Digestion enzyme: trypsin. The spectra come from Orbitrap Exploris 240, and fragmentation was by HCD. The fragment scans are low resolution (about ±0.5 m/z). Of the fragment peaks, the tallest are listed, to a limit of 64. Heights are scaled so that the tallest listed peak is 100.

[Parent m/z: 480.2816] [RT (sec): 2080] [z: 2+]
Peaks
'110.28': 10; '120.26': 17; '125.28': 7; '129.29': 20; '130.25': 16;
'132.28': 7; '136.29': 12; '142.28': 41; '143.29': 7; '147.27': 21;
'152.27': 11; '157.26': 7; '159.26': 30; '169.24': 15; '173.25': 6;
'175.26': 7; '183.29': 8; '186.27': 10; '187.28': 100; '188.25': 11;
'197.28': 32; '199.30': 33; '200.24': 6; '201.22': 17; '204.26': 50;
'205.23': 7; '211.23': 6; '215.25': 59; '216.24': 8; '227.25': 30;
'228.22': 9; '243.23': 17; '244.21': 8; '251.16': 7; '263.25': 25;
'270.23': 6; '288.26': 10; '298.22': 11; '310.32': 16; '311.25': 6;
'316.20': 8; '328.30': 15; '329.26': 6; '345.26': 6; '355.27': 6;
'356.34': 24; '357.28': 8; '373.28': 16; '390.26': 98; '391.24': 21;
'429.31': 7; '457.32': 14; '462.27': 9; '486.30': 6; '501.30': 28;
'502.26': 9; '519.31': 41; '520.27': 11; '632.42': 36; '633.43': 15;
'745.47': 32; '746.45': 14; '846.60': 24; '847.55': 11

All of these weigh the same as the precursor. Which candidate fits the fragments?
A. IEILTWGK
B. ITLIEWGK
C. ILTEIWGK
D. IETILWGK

Which one? B, ITLIEWGK. Matches (b and y ions) = 6 for A, 11 for B, 9 for C and 6 for D.

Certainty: confident
Peak annotations:
147.27,y1
204.26,y2
390.26,y3
519.31,y4
632.42,y5
745.47,y6
846.60,y7
215.25,b2
328.30,b3
186.27,y2-H2O
501.30,y4-H2O
197.28,b2-H2O
310.32,b3-H2O
187.28,a2
373.28,y3-NH3 or y6 2+
159.26,immonium W
391.24,y3 iso1
502.26,y4-H2O iso1
520.27,y4 iso1
633.43,y5 iso1
746.45,y6 iso1
847.55,y7 iso1